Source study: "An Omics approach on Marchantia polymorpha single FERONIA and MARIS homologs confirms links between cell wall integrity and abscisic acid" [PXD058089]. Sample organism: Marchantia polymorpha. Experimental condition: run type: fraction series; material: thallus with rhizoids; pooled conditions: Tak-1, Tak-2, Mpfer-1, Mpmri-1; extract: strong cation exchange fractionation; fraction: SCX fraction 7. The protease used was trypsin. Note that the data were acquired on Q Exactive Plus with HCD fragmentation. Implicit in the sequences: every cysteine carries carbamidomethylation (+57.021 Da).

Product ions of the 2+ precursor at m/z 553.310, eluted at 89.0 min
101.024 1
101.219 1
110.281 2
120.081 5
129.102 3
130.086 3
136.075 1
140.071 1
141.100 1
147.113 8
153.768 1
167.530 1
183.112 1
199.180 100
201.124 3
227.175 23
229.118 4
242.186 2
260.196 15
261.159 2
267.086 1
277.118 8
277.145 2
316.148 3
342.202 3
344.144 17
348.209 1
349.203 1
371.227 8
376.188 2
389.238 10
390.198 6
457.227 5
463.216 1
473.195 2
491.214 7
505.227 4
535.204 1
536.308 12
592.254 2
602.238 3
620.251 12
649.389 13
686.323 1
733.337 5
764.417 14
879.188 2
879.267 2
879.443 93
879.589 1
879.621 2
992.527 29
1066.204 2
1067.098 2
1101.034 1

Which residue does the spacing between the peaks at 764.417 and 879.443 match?
The gap equals 115.026 and corresponds to aspartate (D), which has a residue mass of 115.027.

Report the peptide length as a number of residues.
Its length is 9 residues.

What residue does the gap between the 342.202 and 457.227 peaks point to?
The gap is 115.025, which matches aspartate (D), residue mass 115.027.

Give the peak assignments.
y1 +K at 147.11, y2 +L at 260.20, y3 +E at 389.24, y4 +F at 536.31, y5 +L at 649.39, y6 +D at 764.42, y7 +D at 879.44, y8 +L at 992.53, b2 +LL at 227.18, b3 +D at 342.20, b4 +D at 457.23, y1-H2O at 129.10, y1-NH3 at 130.09, y2-H2O at 242.19, y3-H2O at 371.23, a2 at 199.18, int LD-CO at 201.12, int LD at 229.12, int LF at 261.16, int FE at 277.12, int LDD at 344.14, int DLF at 376.19, int LFE at 390.20, int DDLF at 491.21, int DLFE at 505.23, imm F at 120.08

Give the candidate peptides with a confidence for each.
LLDDLFELK
Est. probability: 99%

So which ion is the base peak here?
The signal at m/z 199.180 corresponds to a2, namely the first 2 residues (LL), charge 1+, minus CO.

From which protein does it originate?
CDK5RAP3-like protein (AXG93_1520s1330, A0A176VGC1), residues 407 to 415.

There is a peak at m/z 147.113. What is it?
What appears at m/z 147.113 is y1, namely the last residue (K), charge 1+.